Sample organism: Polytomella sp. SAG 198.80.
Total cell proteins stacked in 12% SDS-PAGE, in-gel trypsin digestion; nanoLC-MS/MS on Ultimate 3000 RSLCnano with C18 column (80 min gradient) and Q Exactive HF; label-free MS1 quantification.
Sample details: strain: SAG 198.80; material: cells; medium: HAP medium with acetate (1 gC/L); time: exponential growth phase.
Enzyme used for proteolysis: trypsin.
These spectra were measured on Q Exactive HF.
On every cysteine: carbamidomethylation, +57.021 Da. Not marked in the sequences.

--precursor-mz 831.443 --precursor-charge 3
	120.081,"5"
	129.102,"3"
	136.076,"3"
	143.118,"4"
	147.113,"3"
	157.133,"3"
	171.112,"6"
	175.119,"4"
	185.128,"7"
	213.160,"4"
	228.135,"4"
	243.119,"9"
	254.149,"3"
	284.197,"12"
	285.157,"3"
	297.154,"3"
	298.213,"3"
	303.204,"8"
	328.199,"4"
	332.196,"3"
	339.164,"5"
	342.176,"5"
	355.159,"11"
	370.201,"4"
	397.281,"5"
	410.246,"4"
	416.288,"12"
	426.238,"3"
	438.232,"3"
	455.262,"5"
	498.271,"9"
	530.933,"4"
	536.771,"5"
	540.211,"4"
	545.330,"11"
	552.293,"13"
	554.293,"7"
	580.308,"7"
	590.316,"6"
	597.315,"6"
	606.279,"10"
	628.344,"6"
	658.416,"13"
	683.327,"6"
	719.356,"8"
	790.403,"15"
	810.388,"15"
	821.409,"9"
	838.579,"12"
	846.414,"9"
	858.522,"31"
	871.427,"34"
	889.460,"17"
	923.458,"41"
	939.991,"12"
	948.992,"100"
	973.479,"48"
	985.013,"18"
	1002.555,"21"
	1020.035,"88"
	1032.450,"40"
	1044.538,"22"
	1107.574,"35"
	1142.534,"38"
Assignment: EATHINSGLLALGNVIVALSAEDGK 80% / anything else 20%
Observed mass: 2491.307 Da
Fragment ions: y1 (147.113), y6 (606.279), y7 (719.356), y8 (790.403), y9 (889.460), y10 (1002.555), b8 (810.388), b9 (923.458), b11 (1107.574), b11^2+ (554.293), y1-H2O (129.102)